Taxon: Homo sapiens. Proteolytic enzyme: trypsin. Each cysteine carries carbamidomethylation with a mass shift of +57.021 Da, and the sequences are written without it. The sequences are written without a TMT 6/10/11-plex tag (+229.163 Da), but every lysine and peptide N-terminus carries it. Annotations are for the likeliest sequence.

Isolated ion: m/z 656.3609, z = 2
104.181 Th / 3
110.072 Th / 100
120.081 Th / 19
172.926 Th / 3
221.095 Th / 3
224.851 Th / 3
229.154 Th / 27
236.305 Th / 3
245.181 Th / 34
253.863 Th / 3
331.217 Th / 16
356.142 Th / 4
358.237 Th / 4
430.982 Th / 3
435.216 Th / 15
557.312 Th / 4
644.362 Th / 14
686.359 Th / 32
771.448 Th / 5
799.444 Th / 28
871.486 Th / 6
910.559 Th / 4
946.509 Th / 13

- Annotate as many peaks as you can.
  y2+ at 229.154, b1+ at 331.217, b3+ at 557.312, b4+ at 686.359, b5+ at 799.444, b6+ at 946.509, a5+ at 771.448, internal-PEE at 356.142, immonium H at 110.072, immonium F at 120.081

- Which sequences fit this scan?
  TPEELFHPL
Confidence: very strong
Could also be: none found

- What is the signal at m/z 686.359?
  The ion observed at m/z 686.359 is b4+. It represents the first 4 residues (TPEE), charge 1+.